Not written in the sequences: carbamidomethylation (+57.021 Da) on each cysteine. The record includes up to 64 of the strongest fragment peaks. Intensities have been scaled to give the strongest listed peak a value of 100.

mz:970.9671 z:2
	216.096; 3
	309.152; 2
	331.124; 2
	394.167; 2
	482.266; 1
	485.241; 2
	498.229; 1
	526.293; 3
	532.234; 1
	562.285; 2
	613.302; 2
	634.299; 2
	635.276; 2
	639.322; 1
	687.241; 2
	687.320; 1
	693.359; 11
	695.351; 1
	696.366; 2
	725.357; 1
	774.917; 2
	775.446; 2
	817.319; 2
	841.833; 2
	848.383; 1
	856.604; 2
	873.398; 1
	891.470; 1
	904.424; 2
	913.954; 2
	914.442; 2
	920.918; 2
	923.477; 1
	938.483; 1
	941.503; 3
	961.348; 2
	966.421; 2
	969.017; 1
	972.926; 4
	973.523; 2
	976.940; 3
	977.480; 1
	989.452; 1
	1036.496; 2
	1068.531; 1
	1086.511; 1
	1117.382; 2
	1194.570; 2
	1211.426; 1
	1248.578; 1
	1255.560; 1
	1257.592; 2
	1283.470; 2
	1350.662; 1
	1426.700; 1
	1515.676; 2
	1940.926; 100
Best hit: DQSGKEEVFLDPNTFSK (0.90)
Modifications: none
Error: +1.7 ppm
Protein match: prolyl oligopeptidase (SAMN05444388_101632, A0A1M5GZK3)
Location: 119-135
Measured neutral mass: 1939.920 Da
Matched peaks:
	216.096; 3 = a2
	309.152; 2 = n/a
	331.124; 2 = b3
	394.167; 2 = n/a
	482.266; 1 = y4
	485.241; 2 = n/a
	498.229; 1 = b5-H2O
	526.293; 3 = n/a
	532.234; 1 = n/a
	562.285; 2 = n/a
	613.302; 2 = n/a
	634.299; 2 = n/a
	635.276; 2 = n/a
	639.322; 1 = n/a
	687.241; 2 = n/a
	687.320; 1 = n/a
	693.359; 11 = y6
	695.351; 1 = n/a
	696.366; 2 = n/a
	725.357; 1 = n/a
	774.917; 2 = n/a
	775.446; 2 = n/a
	817.319; 2 = n/a
	841.833; 2 = n/a
	848.383; 1 = n/a
	856.604; 2 = n/a
	873.398; 1 = b8
	891.470; 1 = n/a
	904.424; 2 = n/a
	913.954; 2 = n/a
	914.442; 2 = n/a
	920.918; 2 = n/a
	923.477; 1 = n/a
	938.483; 1 = n/a
	941.503; 3 = n/a
	961.348; 2 = n/a
	966.421; 2 = n/a
	969.017; 1 = n/a
	972.926; 4 = n/a
	973.523; 2 = n/a
	976.940; 3 = n/a
	977.480; 1 = n/a
	989.452; 1 = n/a
	1036.496; 2 = n/a
	1068.531; 1 = y9
	1086.511; 1 = n/a
	1117.382; 2 = n/a
	1194.570; 2 = n/a
	1211.426; 1 = n/a
	1248.578; 1 = b11
	1255.560; 1 = n/a
	1257.592; 2 = n/a
	1283.470; 2 = n/a
	1350.662; 1 = n/a
	1426.700; 1 = n/a
	1515.676; 2 = n/a
	1940.926; 100 = precursor

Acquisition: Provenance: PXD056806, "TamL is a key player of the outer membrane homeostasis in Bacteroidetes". The biological source of the sample is Flavobacterium johnsoniae. The study asks what the TamA-like lipoprotein TamL does in the Bacteroidota Flavobacterium johnsoniae, using an IPTG-controlled TamL depletion strain. Cells were grown with IPTG (TamL expressed) or without it (TamL depleted), and outer membrane fractions and outer membrane vesicles were compared by label-free proteomics, with lipidomics and pull-downs as further analyses. Peptides were produced with trypsin as the protease. Acquisition was done on timsTOF Pro.